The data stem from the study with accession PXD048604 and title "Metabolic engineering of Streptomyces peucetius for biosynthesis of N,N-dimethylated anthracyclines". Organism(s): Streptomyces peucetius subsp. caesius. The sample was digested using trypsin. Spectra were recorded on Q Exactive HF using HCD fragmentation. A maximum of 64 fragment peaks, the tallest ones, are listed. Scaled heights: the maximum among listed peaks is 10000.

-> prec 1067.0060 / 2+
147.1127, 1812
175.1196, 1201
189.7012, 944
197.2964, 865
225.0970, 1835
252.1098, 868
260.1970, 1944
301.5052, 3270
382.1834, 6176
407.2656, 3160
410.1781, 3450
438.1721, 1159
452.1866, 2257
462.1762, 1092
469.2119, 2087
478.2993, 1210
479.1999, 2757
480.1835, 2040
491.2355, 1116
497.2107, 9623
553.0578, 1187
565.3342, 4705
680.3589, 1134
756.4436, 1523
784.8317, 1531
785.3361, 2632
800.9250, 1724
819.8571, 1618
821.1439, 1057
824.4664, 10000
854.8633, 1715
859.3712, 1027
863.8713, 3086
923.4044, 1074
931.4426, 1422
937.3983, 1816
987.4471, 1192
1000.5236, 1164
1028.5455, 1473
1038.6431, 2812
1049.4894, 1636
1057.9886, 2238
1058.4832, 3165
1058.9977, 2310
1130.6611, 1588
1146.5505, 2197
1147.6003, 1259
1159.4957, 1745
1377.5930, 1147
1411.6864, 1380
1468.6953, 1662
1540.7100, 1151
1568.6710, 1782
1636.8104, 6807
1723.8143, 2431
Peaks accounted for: 147.1127 (y1) | 260.1970 (y2) | 407.2656 (y3) | 478.2993 (y4) | 565.3342 (y5) | 680.3589 (y6) | 1146.5505 (y10) | 1411.6864 (y12) | 1468.6953 (y13) | 1636.8104 (y15) | 1723.8143 (y16) | 410.1781 (b4) | 497.2107 (b5) | 859.3712 (b9) | 987.4471 (b10) | 1568.6710 (b15) | 784.8317 (b15(2+)) | 863.8713 (b17(2+)) | 937.3983 (b18(2+)) | 479.1999 (b5-H2O) | 480.1835 (b5-NH3) | 854.8633 (b17-H2O(2+)) | 382.1834 (a4) | 469.2119 (a5) | 1057.9886 (precursor-H2O(2+)) | 1058.4832 (precursor-NH3(2+)) | 225.0970 (internal HS) | 252.1098 (internal NH) | 491.2355 (internal PAGHQ) | 785.3361 (b15(2+) iso1)
Top candidate: SANHSPAGHQTTTYDSAFLK
Probability correct: 99%
Also possible: none found
Calculated monoisotopic mass: 2131.9923 Da | Error: +2.4 ppm | Explained intensity: 63% | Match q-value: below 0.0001 | Precursor neutral mass: 2131.997 Da | Residues whose order the peaks leave open: S1-H4, P6-A7, T11-Y14